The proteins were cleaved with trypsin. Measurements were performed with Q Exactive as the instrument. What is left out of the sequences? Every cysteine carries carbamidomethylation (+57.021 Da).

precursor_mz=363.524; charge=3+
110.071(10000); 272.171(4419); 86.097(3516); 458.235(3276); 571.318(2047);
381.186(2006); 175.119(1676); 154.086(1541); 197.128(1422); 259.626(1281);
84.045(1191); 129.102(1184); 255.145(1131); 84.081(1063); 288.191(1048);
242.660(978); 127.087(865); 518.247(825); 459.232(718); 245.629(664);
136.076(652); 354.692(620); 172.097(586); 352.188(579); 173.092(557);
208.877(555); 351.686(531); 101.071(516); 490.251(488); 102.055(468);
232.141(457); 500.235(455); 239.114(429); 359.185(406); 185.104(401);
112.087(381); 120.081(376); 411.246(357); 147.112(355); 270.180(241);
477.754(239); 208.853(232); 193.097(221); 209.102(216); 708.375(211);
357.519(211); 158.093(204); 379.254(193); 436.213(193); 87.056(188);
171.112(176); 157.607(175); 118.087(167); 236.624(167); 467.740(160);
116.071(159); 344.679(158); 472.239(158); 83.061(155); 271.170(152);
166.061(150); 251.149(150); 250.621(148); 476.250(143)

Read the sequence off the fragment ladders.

For precursor m/z 363.524 and charge 3+: neutral mass 1087.550 Da.

y series, read from the C-terminus, starting from water plus a proton (19.018):
y1 175.119: +156.101 = R
y2 272.171: +97.052 = P
y 458.235: +186.064 = possibly W, or A + D, or E + G
y 571.318: +113.083 = L/I
y 708.375: +137.057 = H
From the final y ion to the whole peptide (MH+): 380.18 = a stretch of undetermined residues

b series, N-terminal residue first, counted from a proton (1.007):
b2 239.114: +238.107 = possibly H + T
b4 381.186: +142.072 = maybe A + A
b5 518.247: +137.061 = H

These steps get as far as [gap 238.107][gap 142.072]HL[gap 186.064]PR, leaving the gaps open. Each L may be isoleucine.

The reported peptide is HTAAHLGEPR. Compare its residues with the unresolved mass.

238.107 Da is HT, whose residues add up to 238.107.
142.072 Da is AA, whose residues add up to 142.074.
186.064 Da is GE, whose residues add up to 186.064.
Its calculated mass is 1087.552 Da, and the precursor gives 1087.550.

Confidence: 99%
Interpreted peaks: 175.119: y(1) | 272.171: y(2) | 458.235: y(4) | 571.318: y(5) | 708.375: y(6) | 354.692: y(6)++ | 476.250: y(9)++ | 239.114: b(2) | 381.186: b(4) | 518.247: b(5) | 259.626: b(5)++ | 344.679: b(7)++ | 158.093: y(1)-NH3 | 255.145: y(2)-NH3 | 467.740: y(9)-NH3++ | 500.235: b(5)-H2O | 250.621: b(5)-H2O++ | 490.251: a(5) | 357.519: p-H2O+++ | 171.112: LG internal | 173.092: TA internal | 209.102: AH internal | 251.149: HL internal | 84.045: imm. E-H2O | 86.097: imm. L/I | 102.055: imm. E | 110.071: imm. H | 112.087: imm. R-NH3